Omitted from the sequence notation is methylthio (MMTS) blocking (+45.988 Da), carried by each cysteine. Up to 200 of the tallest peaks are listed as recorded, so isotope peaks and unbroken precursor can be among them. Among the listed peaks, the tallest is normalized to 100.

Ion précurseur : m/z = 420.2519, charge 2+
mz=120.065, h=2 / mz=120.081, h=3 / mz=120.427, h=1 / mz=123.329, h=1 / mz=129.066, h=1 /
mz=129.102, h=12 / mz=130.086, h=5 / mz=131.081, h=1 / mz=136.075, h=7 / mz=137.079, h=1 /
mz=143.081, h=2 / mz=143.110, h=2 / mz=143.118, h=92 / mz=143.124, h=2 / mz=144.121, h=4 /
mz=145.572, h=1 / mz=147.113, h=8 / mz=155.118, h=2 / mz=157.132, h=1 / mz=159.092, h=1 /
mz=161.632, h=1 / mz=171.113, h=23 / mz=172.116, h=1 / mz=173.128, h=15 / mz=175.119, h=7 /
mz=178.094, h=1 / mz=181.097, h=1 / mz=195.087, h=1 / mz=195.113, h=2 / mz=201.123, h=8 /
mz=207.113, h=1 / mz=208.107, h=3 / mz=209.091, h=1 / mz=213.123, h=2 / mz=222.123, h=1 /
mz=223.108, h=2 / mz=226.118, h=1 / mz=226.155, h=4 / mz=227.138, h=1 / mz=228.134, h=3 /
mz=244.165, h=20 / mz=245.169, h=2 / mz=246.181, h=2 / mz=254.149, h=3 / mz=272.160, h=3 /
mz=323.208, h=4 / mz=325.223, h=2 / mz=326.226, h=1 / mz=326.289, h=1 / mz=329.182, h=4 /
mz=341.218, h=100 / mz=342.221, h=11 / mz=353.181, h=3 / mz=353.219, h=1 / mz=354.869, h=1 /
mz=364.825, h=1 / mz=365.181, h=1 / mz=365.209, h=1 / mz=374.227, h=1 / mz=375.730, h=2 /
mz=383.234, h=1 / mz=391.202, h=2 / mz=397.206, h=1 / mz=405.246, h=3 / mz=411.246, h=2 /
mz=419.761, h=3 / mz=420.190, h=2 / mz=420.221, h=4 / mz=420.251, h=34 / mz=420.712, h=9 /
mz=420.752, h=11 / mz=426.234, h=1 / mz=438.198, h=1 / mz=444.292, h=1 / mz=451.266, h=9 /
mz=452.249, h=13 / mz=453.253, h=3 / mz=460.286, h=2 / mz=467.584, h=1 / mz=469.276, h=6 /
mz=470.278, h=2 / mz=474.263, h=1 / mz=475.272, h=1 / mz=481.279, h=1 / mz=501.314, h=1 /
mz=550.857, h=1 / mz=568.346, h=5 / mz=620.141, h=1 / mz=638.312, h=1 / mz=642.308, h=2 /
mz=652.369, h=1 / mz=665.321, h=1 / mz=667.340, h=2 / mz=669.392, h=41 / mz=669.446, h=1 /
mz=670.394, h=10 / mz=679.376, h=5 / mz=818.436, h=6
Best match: AVTVQPPK
Match confidence: confident
Other candidates: none close
Monoisotopic mass: 838.4913 Da | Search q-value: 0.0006 | Protein match: fructose-bisphosphatase (AXG93_2015s1180, A0A176W444) | Termini: one end was not made by the enzyme | Order not shown by the fragments: A1-V2
Marked peaks: 341.218: y3 | 143.118: a2 | 669.392: y6 | 420.251: precursor 2+ | 171.113: b2 | 244.165: y2 | 173.128: internal-VT-CO | 452.249: y4-NH3 | 129.102: y1-H2O | 420.752: precursor 2+ isotope | 342.221: y3 isotope | 670.394: y6 isotope | 451.266: y4-H2O | 147.113: y1 | 201.123: internal-VT | 469.276: y4 | 130.086: y1-NH3 | 568.346: y5 | 226.155: y2-H2O | 329.182: internal-TVQ | 323.208: y3-H2O | 144.121: a2 isotope | 272.160: b3 | 254.149: b3-H2O | 453.253: y4-NH3 isotope | 228.134: internal-VQ | 195.113: internal-PP | 411.246: precursor-H2O 2+ | 375.730: y7-H2O 2+ | 470.278: y4 isotope | 245.169: y2 isotope | 353.219: b4-H2O | 652.369: y6-NH3 | 172.116: b2 isotope | 481.279: b5-H2O | 226.118: internal-QP | 227.138: y2-NH3 | 426.234: internal-TVQP

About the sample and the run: Source species: Marchantia polymorpha. Enzymatic digestion was performed using trypsin. How were the spectra acquired? On Orbitrap Exploris 480, using HCD.